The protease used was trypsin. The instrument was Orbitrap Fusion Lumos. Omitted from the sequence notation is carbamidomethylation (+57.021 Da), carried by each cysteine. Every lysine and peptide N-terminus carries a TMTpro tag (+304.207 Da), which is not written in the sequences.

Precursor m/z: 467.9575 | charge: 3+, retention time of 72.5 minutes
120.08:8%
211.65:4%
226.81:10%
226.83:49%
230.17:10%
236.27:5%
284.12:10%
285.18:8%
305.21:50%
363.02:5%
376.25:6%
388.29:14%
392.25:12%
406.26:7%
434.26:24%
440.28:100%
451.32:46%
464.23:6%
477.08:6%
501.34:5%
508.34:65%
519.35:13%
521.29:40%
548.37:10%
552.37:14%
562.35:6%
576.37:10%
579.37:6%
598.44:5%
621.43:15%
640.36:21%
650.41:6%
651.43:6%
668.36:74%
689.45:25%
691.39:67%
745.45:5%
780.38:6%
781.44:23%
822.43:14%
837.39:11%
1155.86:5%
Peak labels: 451.32: y1, 508.34: y2, 621.43: y3, 392.25: b1, 521.29: b2, 668.36: b3, 781.44: b4, 640.36: a3, 120.08: immonium F, 305.21: whole tag
Peptide call: SEFLLGK
Certainty: 0.99
Mods: only the fixed ones; Chemical formula: C53[13C]14H110N10[15N]4O17; Calculated mass: 1400.8524 Da; Precursor mass error: -1.3 ppm; Intensity explained: 43%; Backbone bonds with an ion: 6 of 6; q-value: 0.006; Measured neutral mass: 1400.851 Da